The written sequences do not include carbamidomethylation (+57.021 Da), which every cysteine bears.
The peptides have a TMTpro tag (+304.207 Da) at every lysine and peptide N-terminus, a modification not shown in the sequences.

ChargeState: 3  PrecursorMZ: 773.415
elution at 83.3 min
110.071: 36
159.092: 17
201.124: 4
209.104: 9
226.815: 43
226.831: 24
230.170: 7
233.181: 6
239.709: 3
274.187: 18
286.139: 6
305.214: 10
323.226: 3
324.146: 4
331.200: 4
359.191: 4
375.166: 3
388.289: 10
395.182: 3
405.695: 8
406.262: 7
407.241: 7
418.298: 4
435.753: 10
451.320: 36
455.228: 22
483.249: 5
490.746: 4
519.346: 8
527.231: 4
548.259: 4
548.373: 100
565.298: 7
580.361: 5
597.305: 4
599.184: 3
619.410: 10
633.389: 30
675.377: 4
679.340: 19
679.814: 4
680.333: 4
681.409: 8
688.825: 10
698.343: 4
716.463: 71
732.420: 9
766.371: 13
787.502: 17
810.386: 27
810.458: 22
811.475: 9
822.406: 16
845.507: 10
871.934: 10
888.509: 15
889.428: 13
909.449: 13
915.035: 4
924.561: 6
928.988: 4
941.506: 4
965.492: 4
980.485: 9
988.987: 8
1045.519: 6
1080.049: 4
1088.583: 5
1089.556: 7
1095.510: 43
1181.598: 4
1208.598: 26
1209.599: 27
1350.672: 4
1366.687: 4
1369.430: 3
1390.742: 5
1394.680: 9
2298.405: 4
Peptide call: CVN[Deamidated]MVADLWHAPAPK (confidence 50%); alternatively anything else (confidence 50%)
Precursor neutral mass: 2317.223 Da
Assigned peaks:
- 451.320: y1
- 548.373: y2
- 619.410: y3
- 716.463: y4
- 787.502: y5
- 924.561: y6
- 679.340: b3
- 810.386: b4
- 909.449: b5
- 980.485: b6
- 1095.510: b7
- 1208.598: b8
- 1394.680: b9
- 766.371: b10(2+)
- 1366.687: a9
- 209.104: int(HA)
- 286.139: int(VAD)
- 324.146: int(WH)
- 395.182: int(WHA)
- 110.071: immonium H
- 159.092: immonium W
- 305.214: tag ion
- 1209.599: b8 iso1

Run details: The protein sample was treated with trypsin for digestion. Spectra from Orbitrap Fusion Lumos.